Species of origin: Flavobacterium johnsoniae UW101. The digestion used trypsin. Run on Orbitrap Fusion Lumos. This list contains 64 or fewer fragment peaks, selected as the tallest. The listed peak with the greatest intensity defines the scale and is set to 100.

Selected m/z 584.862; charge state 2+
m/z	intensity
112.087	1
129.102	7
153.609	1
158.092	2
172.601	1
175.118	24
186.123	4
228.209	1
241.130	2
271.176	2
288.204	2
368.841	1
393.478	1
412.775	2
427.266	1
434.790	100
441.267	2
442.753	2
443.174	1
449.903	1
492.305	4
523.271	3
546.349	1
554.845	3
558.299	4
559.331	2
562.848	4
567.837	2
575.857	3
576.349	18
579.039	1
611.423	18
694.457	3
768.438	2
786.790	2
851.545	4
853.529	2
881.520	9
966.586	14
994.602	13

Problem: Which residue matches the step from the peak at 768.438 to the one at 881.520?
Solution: Subtraction gives 113.082, which matches the residue mass of leucine or isoleucine (L/I) (113.084).

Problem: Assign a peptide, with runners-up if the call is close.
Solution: GKDTRPLIIR
Confidence: confident

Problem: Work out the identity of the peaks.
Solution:
434.790 y7^2
175.118 y1
611.423 y5
576.349 precursor-NH3^2
994.602 b9
881.520 b8
558.299 b5
851.545 y7-NH3
186.123 b2
492.305 y8^2
575.857 precursor-H2O^2
853.529 a8
271.176 y2-NH3
288.204 y2
768.438 b7
441.267 b8^2
158.092 y1-NH3
112.087 immonium R-NH3

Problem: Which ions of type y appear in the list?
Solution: y1, y2, y5, y7 and y8.

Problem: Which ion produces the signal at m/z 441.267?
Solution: Peak at m/z 441.267, assigned b8^2: the first 8 residues (GKDTRPLI), charge 2+.

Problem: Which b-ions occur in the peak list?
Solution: b2, b5, b7, b8 and b9.